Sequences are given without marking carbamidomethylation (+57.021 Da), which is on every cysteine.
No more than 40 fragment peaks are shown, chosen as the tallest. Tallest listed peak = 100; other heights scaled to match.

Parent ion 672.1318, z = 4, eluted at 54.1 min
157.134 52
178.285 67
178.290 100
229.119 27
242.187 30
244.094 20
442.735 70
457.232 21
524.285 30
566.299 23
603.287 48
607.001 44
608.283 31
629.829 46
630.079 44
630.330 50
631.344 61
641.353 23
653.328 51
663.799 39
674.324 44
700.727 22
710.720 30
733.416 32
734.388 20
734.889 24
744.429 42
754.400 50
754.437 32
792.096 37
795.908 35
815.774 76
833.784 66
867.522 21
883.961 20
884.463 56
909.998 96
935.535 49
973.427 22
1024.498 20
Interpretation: LDEVIALLPGAERPTILPLAGDQQR - 0.90
Molecular formula: C119H201N33O37
Theoretical neutral mass: 2684.4861 Da
Matched intensity: 30%
Protein: ATP phosphoribosyltransferase (hisG, Q8X8T4)
Measured neutral mass: 2684.498 Da
Order not fixed by the main ion series: L1-D2, E3-V4, I5-A6, P9-L17, P18-L19, G21-R25
Ions assigned: 229.119 b2, 244.094 AGD internal, 442.735 y8^2, 457.232 b4, 603.287 y5, 607.001 y17^3, 641.353 b6, 674.324 y6, 754.437 b7, 867.522 b8, 884.463 y8, 909.998 y17^2

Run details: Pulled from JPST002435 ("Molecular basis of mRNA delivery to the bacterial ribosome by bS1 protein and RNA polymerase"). Material from Escherichia coli was analysed. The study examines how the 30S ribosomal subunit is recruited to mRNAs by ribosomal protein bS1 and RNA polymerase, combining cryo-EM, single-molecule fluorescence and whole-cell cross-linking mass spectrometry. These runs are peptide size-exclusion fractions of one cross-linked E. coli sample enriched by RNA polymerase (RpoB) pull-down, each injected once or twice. Sample conditions: fraction: peptide SEC fraction 6. Proteins were digested with trypsin. The mass spectrometer used was Orbitrap Fusion Lumos, with HCD as the fragmentation method.